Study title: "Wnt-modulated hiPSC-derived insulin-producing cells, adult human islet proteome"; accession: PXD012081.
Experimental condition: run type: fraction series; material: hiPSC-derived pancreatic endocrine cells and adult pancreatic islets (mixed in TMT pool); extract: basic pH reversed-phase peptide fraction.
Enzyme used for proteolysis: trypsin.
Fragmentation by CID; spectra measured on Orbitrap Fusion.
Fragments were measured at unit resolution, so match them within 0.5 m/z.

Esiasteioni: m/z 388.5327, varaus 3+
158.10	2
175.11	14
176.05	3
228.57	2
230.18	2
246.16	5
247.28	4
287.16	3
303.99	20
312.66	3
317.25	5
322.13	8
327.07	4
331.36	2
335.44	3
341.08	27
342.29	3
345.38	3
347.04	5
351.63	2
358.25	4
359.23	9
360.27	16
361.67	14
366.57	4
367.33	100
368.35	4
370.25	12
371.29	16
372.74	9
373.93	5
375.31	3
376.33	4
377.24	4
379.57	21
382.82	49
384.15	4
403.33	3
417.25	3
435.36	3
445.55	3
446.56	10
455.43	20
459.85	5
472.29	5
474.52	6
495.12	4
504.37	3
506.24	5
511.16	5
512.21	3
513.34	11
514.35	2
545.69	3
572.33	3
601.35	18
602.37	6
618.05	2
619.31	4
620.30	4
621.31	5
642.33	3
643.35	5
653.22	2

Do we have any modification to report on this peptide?
Yes, the peptide has a TMT 6/10/11-plex tag on the N-terminus and oxidation on M3.

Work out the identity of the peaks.
175.11: y_1 +R
246.16: y_2 +A
511.16: y_4 +QH
359.23: b_1 +[+229.1629]-E
506.24: b_2 +F
653.22: b_3 +M[+15.9949]
382.82: p-H2O+++

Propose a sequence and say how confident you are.
[+229.1629]-EFM[+15.9949]QHAR
Estimated probability: 99%

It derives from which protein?
Large ribosomal subunit protein mL45 (MRPL45, Q9BRJ2), residues 55 to 61.

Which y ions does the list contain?
y1, y2 and y4.